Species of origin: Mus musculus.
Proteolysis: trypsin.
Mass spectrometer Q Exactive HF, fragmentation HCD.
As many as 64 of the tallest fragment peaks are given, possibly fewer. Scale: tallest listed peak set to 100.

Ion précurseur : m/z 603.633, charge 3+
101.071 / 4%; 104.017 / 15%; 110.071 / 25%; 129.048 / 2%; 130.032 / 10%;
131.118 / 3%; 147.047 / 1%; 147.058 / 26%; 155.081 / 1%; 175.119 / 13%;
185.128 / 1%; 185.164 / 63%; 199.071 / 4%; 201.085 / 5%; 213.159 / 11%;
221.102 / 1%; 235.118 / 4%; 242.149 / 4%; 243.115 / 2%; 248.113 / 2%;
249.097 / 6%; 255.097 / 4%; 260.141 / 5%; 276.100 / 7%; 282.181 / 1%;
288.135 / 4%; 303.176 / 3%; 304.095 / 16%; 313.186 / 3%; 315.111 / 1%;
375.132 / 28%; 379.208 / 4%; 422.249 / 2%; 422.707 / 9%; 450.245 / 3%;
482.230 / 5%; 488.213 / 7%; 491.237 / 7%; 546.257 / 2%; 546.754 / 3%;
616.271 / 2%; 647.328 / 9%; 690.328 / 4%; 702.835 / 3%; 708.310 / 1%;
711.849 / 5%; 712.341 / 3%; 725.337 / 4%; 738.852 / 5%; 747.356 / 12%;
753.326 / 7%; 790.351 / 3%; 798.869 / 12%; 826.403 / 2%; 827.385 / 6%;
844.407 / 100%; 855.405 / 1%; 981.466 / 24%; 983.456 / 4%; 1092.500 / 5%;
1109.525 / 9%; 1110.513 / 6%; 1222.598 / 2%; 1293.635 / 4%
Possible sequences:
- VLC(pam)EALQHPGC(cam)NIQR | probable, 90%
Modified residues: propionamide on C3 and carbamidomethylation on C11 | Elemental formula: C75H125N25O23S2 | Theoretical neutral mass: 1807.8822 Da | Intensity explained: 78% | Bonds covered: 12 of 14 | Observed mass: 1807.877 Da | Residues whose order the peaks leave open: C11-I13
Peak assignments:
  844.407 y7
  185.164 a2
  375.132 int C(pam)EA
  110.071 imm(H)
  981.466 y8
  304.095 int C(pam)E
  175.119 y1
  747.356 y6
  798.869 y13^2
  213.159 b2
  1109.525 y9
  647.328 y11^2
  422.707 y7^2
  491.237 y8^2
  276.100 int C(pam)E-CO
  488.213 int LC(pam)EA
  827.385 y7-NH3
  1092.500 y9-NH3
  711.849 y12^2
  260.141 int LC(pam)-CO
  201.085 int EA
  242.149 int LQ
  379.208 int LQH
  1293.635 y11
  288.135 int LC(pam)
  101.071 imm(Q)
  690.328 y5
  235.118 int HP
  546.754 y9-NH3^2
  790.351 y13-NH3^2
  450.245 int ALQH
  303.176 y2
  313.186 int ALQ
  702.835 y12-H2O^2
  1222.598 y10
  185.128 int AL
  155.081 int PG
  315.111 int PGC(cam)
  855.405 y14^2